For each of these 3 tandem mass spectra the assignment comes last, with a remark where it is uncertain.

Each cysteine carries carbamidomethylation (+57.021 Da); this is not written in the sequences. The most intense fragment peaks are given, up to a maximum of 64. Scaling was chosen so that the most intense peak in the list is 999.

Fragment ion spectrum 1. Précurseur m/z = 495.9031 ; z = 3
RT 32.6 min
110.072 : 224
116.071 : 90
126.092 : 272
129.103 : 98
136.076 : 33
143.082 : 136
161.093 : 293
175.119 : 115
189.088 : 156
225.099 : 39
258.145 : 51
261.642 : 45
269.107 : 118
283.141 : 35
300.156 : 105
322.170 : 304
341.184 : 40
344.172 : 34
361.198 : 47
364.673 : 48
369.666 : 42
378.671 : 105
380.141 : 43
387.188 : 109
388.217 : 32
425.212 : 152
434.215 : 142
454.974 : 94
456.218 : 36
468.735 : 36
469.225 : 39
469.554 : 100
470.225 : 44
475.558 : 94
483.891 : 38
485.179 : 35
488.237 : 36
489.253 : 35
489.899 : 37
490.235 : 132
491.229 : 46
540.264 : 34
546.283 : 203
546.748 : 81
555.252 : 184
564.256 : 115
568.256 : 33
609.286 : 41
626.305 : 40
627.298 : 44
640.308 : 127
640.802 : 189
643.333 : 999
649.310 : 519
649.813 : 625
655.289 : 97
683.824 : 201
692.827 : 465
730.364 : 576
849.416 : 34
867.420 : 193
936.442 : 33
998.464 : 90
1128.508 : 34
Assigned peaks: 175.119 is y(1) +R | 361.198 is y(2) +W | 489.253 is y(3) +Q | 546.283 is y(4) +G | 643.333 is y(5) +P | 322.170 is y(5)²⁺ | 730.364 is y(6) +S | 867.420 is y(7) +H | 434.215 is y(7)²⁺ | 998.464 is y(8) +M | 564.256 is y(9)²⁺ +E | 649.310 is y(10)²⁺ +K[+42.0106] | 692.827 is y(11)²⁺ +S | 189.088 is b(2) +TS | 488.237 is b(4) +K[+42.0106]E | 378.671 is b(6)²⁺ +MH | 344.172 is y(2)-NH3 | 626.305 is y(5)-NH3 | 849.416 is y(7)-H2O | 425.212 is y(7)-H2O²⁺ | 555.252 is y(9)-H2O²⁺ | 640.308 is y(10)-H2O²⁺ | 640.802 is y(10)-NH3²⁺ | 683.824 is y(11)-H2O²⁺ | 341.184 is b(3)-H2O | 470.225 is b(4)-H2O | 369.666 is b(6)-H2O²⁺ | 161.093 is a(2) | 489.899 is parent-H2O³⁺ | 225.099 is int(HS) | 258.145 is int(SK[+42.0106]) | 269.107 is int(MH) | 283.141 is int(PGQ) | 300.156 is int(K[+42.0106]E) | 387.188 is int(SK[+42.0106]E) | 485.179 is int(EMHS) | 568.256 is int(K[+42.0106]EMH) | 110.072 is Imm-H | 126.092 is Imm-K(ac)-NH3 | 649.813 is y(10)²⁺ isotope
Call: TSK[+42.0106]EMHSPGQWR (70%) or [+42.0106]-TSKEMHSPGQWR (30%)
Organism: Homo sapiens

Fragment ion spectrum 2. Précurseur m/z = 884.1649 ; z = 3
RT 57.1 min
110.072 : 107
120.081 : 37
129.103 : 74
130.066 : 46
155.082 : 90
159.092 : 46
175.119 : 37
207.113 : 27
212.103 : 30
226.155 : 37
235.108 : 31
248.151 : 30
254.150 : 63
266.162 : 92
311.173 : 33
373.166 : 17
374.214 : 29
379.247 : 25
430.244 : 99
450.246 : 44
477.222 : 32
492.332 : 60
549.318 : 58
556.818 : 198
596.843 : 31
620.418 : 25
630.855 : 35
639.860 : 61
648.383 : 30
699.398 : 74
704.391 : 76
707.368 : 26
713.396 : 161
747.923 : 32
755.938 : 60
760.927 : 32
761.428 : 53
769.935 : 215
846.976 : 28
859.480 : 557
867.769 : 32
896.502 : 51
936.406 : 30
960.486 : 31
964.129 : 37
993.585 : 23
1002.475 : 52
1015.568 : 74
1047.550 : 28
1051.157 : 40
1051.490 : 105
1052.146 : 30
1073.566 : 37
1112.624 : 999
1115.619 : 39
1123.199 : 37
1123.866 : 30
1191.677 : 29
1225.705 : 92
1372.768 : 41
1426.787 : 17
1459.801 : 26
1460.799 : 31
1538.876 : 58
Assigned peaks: 175.119 is y(1) +R | 450.246 is y(4) +AGF | 549.318 is y(5) +V | 648.383 is y(6) +V | 859.480 is y(8) +PN | 430.244 is y(8)²⁺ | 1015.568 is y(10) +GV | 1112.624 is y(11) +P | 556.818 is y(11)²⁺ | 1225.705 is y(12) +L | 1372.768 is y(13) +F | 1459.801 is y(14) +S | 266.162 is b(2) +HK | 379.247 is b(3) +L | 492.332 is b(4) +L | 620.418 is b(5) +K | 1191.677 is b(9) | 639.860 is b(10)²⁺ +S | 713.396 is b(11)²⁺ +F | 1538.876 is b(12) +L | 769.935 is b(12)²⁺ | 846.976 is b(14)²⁺ +PG | 896.502 is b(15)²⁺ +V | 248.151 is b(2)-H2O | 630.855 is b(10)-H2O²⁺ | 704.391 is b(11)-H2O²⁺ | 760.927 is b(12)-H2O²⁺ | 761.428 is b(12)-NH3²⁺ | 155.082 is int(PG) | 207.113 is int(SF-CO) | 212.103 is int(PN) | 235.108 is int(SF) | 254.150 is int(PGV) | 311.173 is int(VPN) | 373.166 is int(WW) | 110.072 is Imm-H | 120.081 is Imm-F | 159.092 is Imm-W | 1460.799 is y(14) isotope
Call: HKLLKWWAQSFLPGVPNVVAGFR (99%)
Organism: Homo sapiens

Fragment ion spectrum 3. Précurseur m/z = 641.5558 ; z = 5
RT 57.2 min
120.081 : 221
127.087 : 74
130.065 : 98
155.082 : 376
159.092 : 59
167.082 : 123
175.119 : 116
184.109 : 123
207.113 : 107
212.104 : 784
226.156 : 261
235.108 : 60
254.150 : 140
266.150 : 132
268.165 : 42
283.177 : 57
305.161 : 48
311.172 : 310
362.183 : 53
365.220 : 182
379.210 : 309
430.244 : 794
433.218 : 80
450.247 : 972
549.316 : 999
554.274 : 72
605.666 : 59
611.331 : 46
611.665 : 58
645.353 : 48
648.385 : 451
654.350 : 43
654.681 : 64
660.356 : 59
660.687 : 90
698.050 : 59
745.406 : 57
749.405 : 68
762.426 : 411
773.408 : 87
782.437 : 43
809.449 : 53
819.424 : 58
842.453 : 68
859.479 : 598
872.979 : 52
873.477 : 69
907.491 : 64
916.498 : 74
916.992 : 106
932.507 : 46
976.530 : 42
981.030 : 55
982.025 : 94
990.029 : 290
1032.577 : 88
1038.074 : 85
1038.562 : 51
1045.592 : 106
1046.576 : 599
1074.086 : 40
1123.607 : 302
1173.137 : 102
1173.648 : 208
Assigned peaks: 175.119 is y(1) +R | 379.210 is y(3) +GF | 450.247 is y(4) +A | 549.316 is y(5) +V | 648.385 is y(6) +V | 762.426 is y(7) +N | 859.479 is y(8) +P | 430.244 is y(8)²⁺ | 235.108 is b(2) +SF | 554.274 is b(4) +YR | 819.424 is b(6) +HK | 932.507 is b(7) +L | 1045.592 is b(8) +L | 872.979 is b(13)²⁺ | 916.498 is b(14)²⁺ +S | 611.331 is b(14)³⁺ | 990.029 is b(15)²⁺ +F | 660.356 is b(15)³⁺ | 1046.576 is b(16)²⁺ +L | 698.050 is b(16)³⁺ | 1123.607 is b(18)²⁺ +PG | 749.405 is b(18)³⁺ | 1173.137 is b(19)²⁺ +V | 782.437 is b(19)³⁺ | 305.161 is y(2)-NH3 | 362.183 is y(3)-NH3 | 433.218 is y(4)-NH3 | 745.406 is y(7)-NH3 | 842.453 is y(8)-NH3 | 907.491 is b(14)-H2O²⁺ | 981.030 is b(15)-H2O²⁺ | 207.113 is a(2) | 127.087 is int(PG-CO) | 155.082 is int(PG) | 184.109 is int(PN-CO) | 212.104 is int(PN) | 254.150 is int(PGV) | 268.165 is int(LPG) | 311.172 is int(VPN) | 120.081 is Imm-F | 159.092 is Imm-W | 611.665 is b(14)³⁺ isotope | 660.687 is b(15)³⁺ isotope | 873.477 is b(13)²⁺ isotope | 916.992 is b(14)²⁺ isotope | 1173.648 is b(19)²⁺ isotope
Call: SFYRHKLLKWWAQSFLPGVPNVVAGFR (99%)
Organism: Homo sapiens

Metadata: Species of origin: Homo sapiens. Peptides were generated by digestion with trypsin. Fragmented by HCD.